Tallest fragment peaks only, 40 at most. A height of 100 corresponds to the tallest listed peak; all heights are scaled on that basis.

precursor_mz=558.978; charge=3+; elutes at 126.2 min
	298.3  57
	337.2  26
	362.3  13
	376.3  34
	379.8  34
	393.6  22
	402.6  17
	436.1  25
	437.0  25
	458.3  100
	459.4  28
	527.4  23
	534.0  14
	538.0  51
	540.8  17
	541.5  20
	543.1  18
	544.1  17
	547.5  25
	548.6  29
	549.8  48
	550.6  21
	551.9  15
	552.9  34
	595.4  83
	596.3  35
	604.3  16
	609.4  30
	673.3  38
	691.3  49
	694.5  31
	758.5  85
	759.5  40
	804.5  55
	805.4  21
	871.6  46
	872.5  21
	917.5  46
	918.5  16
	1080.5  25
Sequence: (tmt)-DMQSILYHGLIR (confident)
Molecular formula: C72[13C]4H124N19[15N]O20S
Monoisotopic mass: 1673.9126 Da
Bond coverage: 7 of 11
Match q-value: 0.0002
Neutral mass: 1673.912 Da
Order not fixed by the main ion series: D1-Q3, G9-L10, I11-R12
Fragment annotation: 298.3 (y5^2), 379.8 (y6^2), 436.1 (y7^2), 458.3 (y4), 527.4 (y9-H2O^2), 540.8 (b7^2), 595.4 (y5), 596.3 (y5 isotope), 604.3 (b3), 609.4 (b8^2), 691.3 (b4), 694.5 (b10^2), 758.5 (y6), 759.5 (y6 isotope), 804.5 (b5), 805.4 (b5 isotope), 871.6 (y7), 872.5 (y7 isotope), 917.5 (b6), 918.5 (b6 isotope), 1080.5 (b7)

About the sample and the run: The sample derives from Homo sapiens. Protease: trypsin. Fragmentation was carried out by CID, with Orbitrap Fusion as the instrument. Low-resolution MS/MS; allow 0.5 m/z on fragment masses.